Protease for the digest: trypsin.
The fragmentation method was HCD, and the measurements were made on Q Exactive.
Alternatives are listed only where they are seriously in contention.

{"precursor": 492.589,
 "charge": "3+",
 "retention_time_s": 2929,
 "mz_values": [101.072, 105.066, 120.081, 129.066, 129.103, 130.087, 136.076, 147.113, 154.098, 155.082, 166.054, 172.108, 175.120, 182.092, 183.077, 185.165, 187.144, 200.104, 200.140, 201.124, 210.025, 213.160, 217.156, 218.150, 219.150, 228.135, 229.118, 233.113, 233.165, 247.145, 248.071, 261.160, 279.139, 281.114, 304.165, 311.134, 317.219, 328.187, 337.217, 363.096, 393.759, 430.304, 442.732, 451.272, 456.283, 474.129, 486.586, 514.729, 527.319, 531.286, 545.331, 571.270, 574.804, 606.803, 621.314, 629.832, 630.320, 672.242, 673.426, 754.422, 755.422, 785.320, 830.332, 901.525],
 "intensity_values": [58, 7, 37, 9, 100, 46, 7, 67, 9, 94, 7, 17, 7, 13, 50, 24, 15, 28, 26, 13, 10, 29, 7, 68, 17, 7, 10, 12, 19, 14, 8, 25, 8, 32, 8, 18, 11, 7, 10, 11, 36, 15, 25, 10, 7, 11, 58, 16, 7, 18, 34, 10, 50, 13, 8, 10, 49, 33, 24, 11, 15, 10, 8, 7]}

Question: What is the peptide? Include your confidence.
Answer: QAQSC(+57.02)DLKDLVAK
ID confidence: confident

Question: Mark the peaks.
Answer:
129.103 y1-H2O
218.150 y2
147.113 y1
101.072 a1
486.586 precursor-H2O+++
574.804 y10++
183.077 b2-NH3
630.320 y11-NH3++
130.087 y1-NH3
393.759 y7++
545.331 y5
672.242 b6-H2O
213.160 LV internal
200.104 b2
200.140 y2-H2O
185.165 LV-CO internal
673.426 y6
531.286 y9++
311.134 b3-NH3
172.108 a2
514.729 b9-H2O++
430.304 y4
201.124 y2-NH3
182.092 b2-H2O
317.219 y3
363.096 SC(+57.02)D internal
629.832 y11-H2O++
229.118 DL internal
571.270 b10-H2O++
451.272 y8++
337.217 y6++
785.320 b7-H2O
248.071 SC(+57.02) internal
328.187 DLV internal
527.319 y5-H2O
456.283 KDLV internal